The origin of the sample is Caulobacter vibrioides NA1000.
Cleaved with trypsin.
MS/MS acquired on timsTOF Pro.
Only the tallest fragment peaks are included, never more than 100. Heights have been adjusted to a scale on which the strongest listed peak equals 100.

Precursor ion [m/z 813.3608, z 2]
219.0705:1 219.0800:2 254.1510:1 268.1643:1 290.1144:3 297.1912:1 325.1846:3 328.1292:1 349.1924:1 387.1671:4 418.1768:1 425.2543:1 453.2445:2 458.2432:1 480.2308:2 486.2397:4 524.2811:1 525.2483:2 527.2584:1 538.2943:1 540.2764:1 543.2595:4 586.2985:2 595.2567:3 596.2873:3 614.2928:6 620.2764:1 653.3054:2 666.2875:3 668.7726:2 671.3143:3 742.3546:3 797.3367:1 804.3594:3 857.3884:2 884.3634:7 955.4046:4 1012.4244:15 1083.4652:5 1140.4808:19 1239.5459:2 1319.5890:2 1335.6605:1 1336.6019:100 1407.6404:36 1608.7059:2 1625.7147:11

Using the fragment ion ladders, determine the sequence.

The neutral mass is 1624.707 Da for the 2+ precursor at m/z 813.3608.

y series | from C-terminus | start H2O + H+ (19.018):
y 349.1924: +330.1746 = residues not identified by this step
y 480.2308: +131.0384 = M
y 595.2567: +115.0259 = D
y 666.2875: +71.0308 = A
y 797.3367: +131.0492 = M
y 884.3634: +87.0267 = S
y 955.4046: +71.0412 = A
y 1012.4244: +57.0198 = G
y 1083.4652: +71.0408 = A
y 1140.4808: +57.0156 = G
y 1239.5459: +99.0651 = V
y 1336.6019: +97.0560 = P
y 1407.6404: +71.0385 = A
Delta mass, final y ion to intact peptide (MH+): 218.07 = possibly A + M(+15.99), or M + S (order not shown)

For the b series, read from the N-terminus and start from a proton (1.007):
b2 219.0800: +218.0727 = possibly A + M(+15.99), or M + S (order not shown)
b3 290.1144: +71.0344 = A
b4 387.1671: +97.0527 = P
b5 486.2397: +99.0726 = V
b6 543.2595: +57.0198 = G
b7 614.2928: +71.0333 = A
b8 671.3143: +57.0215 = G
b9 742.3546: +71.0403 = A

These singly charged ions give only part of the sequence: <218.0727>APVGAGASMADM<330.1746>.

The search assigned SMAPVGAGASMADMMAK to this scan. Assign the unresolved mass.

Gap 218.0727 -> SM (218.073)
Gap 330.1746 -> MAK (330.173)
Total: 1624.708 Da calculated, 1624.707 Da from the precursor.

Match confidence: almost certain, 99%
Peak assignments: 219.0800 (b(2)), 254.1510 (PVG internal), 268.1643 (APV internal), 290.1144 (b(3)), 325.1846 (APVG internal), 349.1924 (y(3)), 387.1671 (b(4)), 453.2445 (PVGAGA internal), 458.2432 (a(5)), 480.2308 (y(4)), 486.2397 (b(5)), 525.2483 (b(6)-H2O), 543.2595 (b(6)), 586.2985 (a(7)), 595.2567 (y(5)), 596.2873 (b(7)-H2O), 614.2928 (b(7)), 620.2764 (y(13)^2+), 653.3054 (b(8)-H2O), 666.2875 (y(6)), 671.3143 (b(8)), 742.3546 (b(9)), 797.3367 (y(7)), 804.3594 (prec-H2O^2+), 884.3634 (y(8)), 955.4046 (y(9)), 1012.4244 (y(10)), 1083.4652 (y(11)), 1140.4808 (y(12)), 1239.5459 (y(13)), 1319.5890 (y(14)-NH3), 1336.6019 (y(14)), 1407.6404 (y(15)), 1625.7147 (prec)